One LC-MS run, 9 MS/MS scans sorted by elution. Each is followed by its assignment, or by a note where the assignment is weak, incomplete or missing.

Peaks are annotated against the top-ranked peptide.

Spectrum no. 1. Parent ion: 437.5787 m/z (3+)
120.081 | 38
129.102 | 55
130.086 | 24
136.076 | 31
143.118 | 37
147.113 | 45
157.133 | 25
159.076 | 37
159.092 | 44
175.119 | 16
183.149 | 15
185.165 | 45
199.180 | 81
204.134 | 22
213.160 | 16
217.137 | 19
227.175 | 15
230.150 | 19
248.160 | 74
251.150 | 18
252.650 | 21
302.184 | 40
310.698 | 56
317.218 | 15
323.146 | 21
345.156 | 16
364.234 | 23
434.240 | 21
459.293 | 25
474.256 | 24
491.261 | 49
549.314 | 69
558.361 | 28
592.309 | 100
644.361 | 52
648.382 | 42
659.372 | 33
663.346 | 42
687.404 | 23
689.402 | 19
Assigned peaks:
592.309,y5+
199.180,a2+
248.160,y2+
549.314,b5+
129.102,y1-H2O+
491.261,y4+
147.113,y1+
159.092,Imm-W
648.382,b6+
663.346,y6+
159.076,internal-TG
130.086,y1-NH3+
474.256,y9++
364.234,b3+
323.146,internal-HGQ
434.240,y3+
230.150,y2-H2O+
251.150,internal-LH
345.156,internal-TGW
227.175,b2+
Best match: LLHGQVATGWTK
How sure: very high
Modifications: none; Chemical formula: C60H95N17O16; Precursor mass error: +0.0 ppm; Explained intensity: 59%; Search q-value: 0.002; Neutral mass: 1309.714 Da

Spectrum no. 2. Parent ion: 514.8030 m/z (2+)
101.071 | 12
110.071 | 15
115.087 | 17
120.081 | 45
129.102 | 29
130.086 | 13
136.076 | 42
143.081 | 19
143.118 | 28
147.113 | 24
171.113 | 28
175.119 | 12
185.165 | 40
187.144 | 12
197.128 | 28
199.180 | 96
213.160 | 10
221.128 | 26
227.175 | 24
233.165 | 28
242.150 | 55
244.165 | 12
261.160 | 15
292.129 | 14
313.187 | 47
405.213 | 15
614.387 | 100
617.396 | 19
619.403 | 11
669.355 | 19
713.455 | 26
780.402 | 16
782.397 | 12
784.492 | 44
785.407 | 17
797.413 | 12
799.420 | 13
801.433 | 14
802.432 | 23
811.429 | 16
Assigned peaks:
199.180,a2+
129.102,y1-H2O+
147.113,y1+
227.175,b2+
261.160,y2+
799.420,y7+
130.086,y1-NH3+
782.397,y7-NH3+
Best match: LINVPVENK isolated at M+3
How sure: very low
Neutral mass: 1027.591 Da (M+3 peak)

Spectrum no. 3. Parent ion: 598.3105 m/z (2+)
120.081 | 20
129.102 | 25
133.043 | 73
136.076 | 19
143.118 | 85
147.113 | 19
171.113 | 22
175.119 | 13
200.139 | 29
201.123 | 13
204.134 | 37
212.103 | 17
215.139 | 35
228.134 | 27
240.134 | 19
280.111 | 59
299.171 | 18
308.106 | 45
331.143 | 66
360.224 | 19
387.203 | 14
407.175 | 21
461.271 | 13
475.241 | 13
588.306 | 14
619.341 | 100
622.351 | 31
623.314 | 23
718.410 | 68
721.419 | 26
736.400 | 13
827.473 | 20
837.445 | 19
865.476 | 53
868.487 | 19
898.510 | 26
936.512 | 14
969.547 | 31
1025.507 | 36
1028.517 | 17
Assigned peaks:
623.314,y5+
136.076,Imm-Y
837.445,y7+
936.512,y8+
588.306,p-H2O++
175.119,y1+
736.400,y6+
Best match: QEVTIYDVAR isolated at M+2
How sure: moderate
Alternatives: Q(+0.98)EVTIYDVAR isolated at M+1 [very low]
Neutral mass: 1194.606 Da (M+2 peak)

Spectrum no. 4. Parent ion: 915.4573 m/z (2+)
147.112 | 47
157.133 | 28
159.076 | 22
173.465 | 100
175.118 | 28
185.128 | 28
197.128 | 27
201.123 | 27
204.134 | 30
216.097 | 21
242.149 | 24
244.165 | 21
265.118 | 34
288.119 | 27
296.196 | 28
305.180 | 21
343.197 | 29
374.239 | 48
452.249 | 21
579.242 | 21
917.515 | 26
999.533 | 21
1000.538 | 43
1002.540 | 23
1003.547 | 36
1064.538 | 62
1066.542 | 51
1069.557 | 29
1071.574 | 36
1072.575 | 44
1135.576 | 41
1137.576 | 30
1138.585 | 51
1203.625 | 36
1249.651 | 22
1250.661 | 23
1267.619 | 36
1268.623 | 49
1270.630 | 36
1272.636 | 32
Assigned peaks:
374.239,y4+
147.112,y1+
1072.575,y11-CH4SO+ M+1
1135.576,y11+
1071.574,y11-CH4SO+
579.242,b6+
Best match: GAYTGEISAEM(+15.99)LVDAGVK isolated at M+3
How sure: low
Neutral mass: 1828.900 Da (M+3 peak)

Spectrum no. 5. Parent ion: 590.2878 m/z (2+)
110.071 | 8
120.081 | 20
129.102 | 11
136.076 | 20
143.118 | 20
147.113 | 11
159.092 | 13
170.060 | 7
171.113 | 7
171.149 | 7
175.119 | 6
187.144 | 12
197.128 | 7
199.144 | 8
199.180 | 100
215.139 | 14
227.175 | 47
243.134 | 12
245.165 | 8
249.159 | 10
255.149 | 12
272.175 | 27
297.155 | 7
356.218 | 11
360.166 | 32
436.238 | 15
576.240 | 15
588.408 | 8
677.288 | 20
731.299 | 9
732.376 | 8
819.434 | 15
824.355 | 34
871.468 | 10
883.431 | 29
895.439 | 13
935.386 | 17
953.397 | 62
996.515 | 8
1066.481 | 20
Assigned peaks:
199.180,a2+
953.397,y8+
227.175,b2+
824.355,y7+
360.166,y3+
677.288,y6+
120.081,Imm-F
1066.481,y9+
935.386,y8-H2O+
576.240,y5+
215.139,internal-LE-CO
243.134,internal-LE
356.218,b3+
110.071,Imm-H
Best match: ILEFTSEHGF
How sure: very high
Modifications: none; Chemical formula: C55H78N12O17; Precursor mass error: +0.2 ppm; Explained intensity: 57%; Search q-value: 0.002; Neutral mass: 1178.561 Da

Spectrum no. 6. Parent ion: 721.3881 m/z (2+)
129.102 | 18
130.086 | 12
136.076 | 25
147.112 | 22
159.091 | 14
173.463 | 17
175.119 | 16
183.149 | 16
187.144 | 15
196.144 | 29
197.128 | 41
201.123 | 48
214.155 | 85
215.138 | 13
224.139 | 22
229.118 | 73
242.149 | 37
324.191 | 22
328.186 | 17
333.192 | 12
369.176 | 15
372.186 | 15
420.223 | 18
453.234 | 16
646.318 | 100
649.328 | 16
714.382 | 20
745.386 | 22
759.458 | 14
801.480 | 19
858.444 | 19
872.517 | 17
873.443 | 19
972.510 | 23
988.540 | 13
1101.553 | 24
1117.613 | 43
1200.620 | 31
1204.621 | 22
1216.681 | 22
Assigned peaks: -
Best match: unassigned
Neutral mass: 1440.762 Da

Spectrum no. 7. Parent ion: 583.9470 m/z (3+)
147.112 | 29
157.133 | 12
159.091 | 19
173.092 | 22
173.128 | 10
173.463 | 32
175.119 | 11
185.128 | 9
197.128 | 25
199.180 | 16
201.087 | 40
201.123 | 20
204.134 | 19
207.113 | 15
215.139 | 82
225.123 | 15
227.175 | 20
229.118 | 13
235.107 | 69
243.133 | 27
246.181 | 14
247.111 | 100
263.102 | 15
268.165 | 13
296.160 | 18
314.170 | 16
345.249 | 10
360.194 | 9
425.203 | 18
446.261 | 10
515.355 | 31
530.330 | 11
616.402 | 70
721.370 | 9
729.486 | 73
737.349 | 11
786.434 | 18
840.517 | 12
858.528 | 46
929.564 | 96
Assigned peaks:
235.107,a2+
147.112,y1+
786.434,y7+
263.102,b2+
446.261,y4+
Best match: DFLDLDEDPKDLGEK isolated at M+1
How sure: moderate
Neutral mass: 1748.819 Da (M+1 peak)

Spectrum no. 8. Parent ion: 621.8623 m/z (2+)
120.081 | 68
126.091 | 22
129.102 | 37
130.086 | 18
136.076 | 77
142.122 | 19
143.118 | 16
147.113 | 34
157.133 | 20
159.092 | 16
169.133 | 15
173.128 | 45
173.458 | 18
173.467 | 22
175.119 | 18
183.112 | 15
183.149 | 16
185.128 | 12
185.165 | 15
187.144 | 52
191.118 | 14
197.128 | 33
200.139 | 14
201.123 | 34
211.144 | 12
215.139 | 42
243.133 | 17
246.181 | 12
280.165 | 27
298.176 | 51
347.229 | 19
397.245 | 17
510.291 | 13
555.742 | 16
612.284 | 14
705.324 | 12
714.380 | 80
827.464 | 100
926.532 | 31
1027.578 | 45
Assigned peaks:
827.464,y7+
714.380,y6+
136.076,Imm-Y
120.081,Imm-F
187.144,a2+
298.176,b3-H2O+
173.128,internal-TV-CO
1027.578,y9+
215.139,b2+
129.102,y1-H2O+
201.123,internal-TV
147.113,y1+
197.128,b2-H2O+
926.532,y8+
347.229,y3+
130.086,y1-NH3+
397.245,b4-H2O+
183.112,internal-TV-H2O
510.291,y4+
246.181,y2+
Best match: LTTVLGFYTVK isolated at M+1
How sure: very high
Modifications: none; Chemical formula: C60H96N12O16; Explained intensity: 71%; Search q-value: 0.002; Neutral mass: 1241.710 Da (M+1 peak)

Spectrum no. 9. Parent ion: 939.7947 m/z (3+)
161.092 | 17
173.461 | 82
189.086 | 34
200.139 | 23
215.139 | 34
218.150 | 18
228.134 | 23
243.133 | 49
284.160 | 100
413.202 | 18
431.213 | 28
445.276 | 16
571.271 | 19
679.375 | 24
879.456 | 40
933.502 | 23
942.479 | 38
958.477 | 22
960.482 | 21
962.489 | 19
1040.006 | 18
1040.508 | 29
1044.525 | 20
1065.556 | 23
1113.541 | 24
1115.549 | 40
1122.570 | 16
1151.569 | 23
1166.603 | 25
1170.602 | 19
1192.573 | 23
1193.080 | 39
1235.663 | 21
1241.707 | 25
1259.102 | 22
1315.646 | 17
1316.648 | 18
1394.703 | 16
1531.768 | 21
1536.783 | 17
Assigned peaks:
284.160,b3-H2O+
243.133,internal-IE
879.456,y8+
1193.080,y22++ M+1
189.086,b2+
215.139,internal-TI
1040.508,y19++ M+1
431.213,b4+
1166.603,y11+
1113.541,y20++
679.375,y6+
1192.573,y22++
228.134,internal-NL
200.139,y2-H2O+
1065.556,y10+
958.477,y18++
1531.768,y14+
571.271,b6-H2O+
218.150,y2+
1040.006,y19++
413.202,b4-H2O+
161.092,a2+
1394.703,y13+
445.276,y4+
Best match: STIESAFYGNNVHEVTSVAEAYNLAK isolated at M+3
How sure: very high
Modifications: none; Chemical formula: C124H188N32O43; Explained intensity: 62%; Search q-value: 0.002; Neutral mass: 2816.362 Da (M+3 peak)

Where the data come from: Mouse cecal microbial communities were incubated anaerobically in diluted medium with inulin, either unlabeled or uniformly 13C-labeled, to trace substrate assimilation into proteins by proteomic stable isotope probing. Samples were taken over a 24-hour time course (0–24 h) with biological replicates and analysed by label-free metaproteomics. Proteolysis was carried out with trypsin. The instrument in this experiment was Orbitrap Fusion; ions were fragmented by HCD.